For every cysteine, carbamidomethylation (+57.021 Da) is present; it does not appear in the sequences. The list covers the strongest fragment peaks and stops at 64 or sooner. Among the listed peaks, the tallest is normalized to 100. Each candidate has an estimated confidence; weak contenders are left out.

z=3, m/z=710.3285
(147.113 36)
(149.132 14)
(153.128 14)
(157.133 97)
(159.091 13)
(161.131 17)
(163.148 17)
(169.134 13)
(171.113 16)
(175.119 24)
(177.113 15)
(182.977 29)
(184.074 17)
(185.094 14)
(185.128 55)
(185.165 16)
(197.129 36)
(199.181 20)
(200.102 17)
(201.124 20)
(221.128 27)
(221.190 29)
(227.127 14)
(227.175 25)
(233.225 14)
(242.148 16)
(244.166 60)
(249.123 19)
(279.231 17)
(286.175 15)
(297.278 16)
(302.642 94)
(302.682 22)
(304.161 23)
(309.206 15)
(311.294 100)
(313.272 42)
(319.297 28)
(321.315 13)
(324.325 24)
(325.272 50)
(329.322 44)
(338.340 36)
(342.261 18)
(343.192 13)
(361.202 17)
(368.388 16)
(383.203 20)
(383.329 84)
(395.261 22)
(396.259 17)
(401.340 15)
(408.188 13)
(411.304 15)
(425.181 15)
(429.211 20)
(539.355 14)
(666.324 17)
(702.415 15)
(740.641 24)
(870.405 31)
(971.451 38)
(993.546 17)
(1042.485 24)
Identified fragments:
157.133: a2
175.119: y1
185.128: b2
286.175: b3
666.324: y6
870.405: y8
971.451: y9
1042.485: y10
Top hit: AITFIDECHATGFFGETGR
Reliability: good, 90%
Species: Echinococcus multilocularis; Stretches of unproven order: A1-I2, F4-H9, G12-F13, F14-G18

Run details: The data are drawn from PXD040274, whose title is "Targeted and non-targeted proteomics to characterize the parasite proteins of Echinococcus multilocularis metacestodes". Source species: Echinococcus multilocularis. Conditions of this sample: material: metacestode vesicle tissue; method: nanoLC C18, Q Exactive, data-dependent label-free. Cleaved with trypsin. For these spectra the fragmentation method was HCD.